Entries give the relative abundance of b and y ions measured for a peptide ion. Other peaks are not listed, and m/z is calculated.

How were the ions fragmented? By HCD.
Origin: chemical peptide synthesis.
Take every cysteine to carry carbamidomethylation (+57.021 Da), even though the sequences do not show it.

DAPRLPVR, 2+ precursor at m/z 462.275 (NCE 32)
175.119;0.20 (y_1)
187.071;0.03 (b_2)
369.243;0.09 (y_6(2+))
371.240;0.05 (y_3)
404.761;1.00 (y_7(2+))
440.225;0.02 (b_4)
484.324;0.06 (y_4)
553.309;0.03 (b_5)
749.430;0.07 (b_7)

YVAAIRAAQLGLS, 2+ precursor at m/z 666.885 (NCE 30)
106.050;0.05 (y_1)
219.134;0.22 (y_2)
263.139;0.58 (b_2)
276.155;0.04 (y_3)
334.176;0.21 (b_3)
389.239;0.10 (y_4)
405.213;0.09 (b_4)
472.769;0.19 (b_9(2+))
517.298;0.04 (y_5)
529.311;0.08 (b_10(2+))
557.822;0.12 (b_11(2+))
674.398;0.08 (b_6)
745.436;0.07 (b_7)
815.473;0.13 (y_8)
816.473;0.29 (b_8)
928.557;0.14 (y_9)
944.531;0.55 (b_9)
999.595;0.19 (y_10)
1057.615;0.28 (b_10)
1070.632;0.76 (y_11)
1114.637;1.00 (b_11)
1169.700;0.03 (y_12)
1227.721;0.03 (b_12)

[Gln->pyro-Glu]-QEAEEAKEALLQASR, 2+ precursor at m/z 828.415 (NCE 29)
175.119;0.12 (y_1)
241.082;0.06 (b_2)
262.151;0.12 (y_2)
312.119;0.37 (b_3)
333.188;0.23 (y_3)
441.162;0.40 (b_4)
461.247;0.35 (y_4)
508.298;0.19 (y_9(2+))
543.817;0.36 (y_10(2+))
570.204;0.36 (b_5)
574.331;0.44 (y_5)
608.338;0.20 (y_11(2+))
641.241;0.16 (b_6)
672.859;0.10 (y_12(2+))
687.415;0.34 (y_6)
708.378;0.25 (y_13(2+))
758.452;0.63 (y_7)
769.336;0.02 (b_7)
887.495;1.00 (y_8)
898.379;0.24 (b_8)
969.416;0.13 (b_9)
1015.589;0.51 (y_9)
1082.500;0.05 (b_10)
1086.627;0.37 (y_10)
1195.584;0.05 (b_11)
1215.669;0.13 (y_11)
1323.643;0.03 (b_12)
1394.680;0.02 (b_13)
1481.712;0.01 (b_14)

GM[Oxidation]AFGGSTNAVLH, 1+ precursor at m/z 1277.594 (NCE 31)
156.077;1.00 (y_1)
269.161;0.73 (y_2)
276.101;0.21 (b_3)
368.229;0.47 (y_3)
439.266;0.47 (y_4)
553.309;0.81 (y_5)
654.357;0.30 (y_6)
741.389;0.42 (y_7)
798.410;0.34 (y_8)
855.432;0.62 (y_9)
910.372;0.52 (b_10)
1009.441;0.29 (b_11)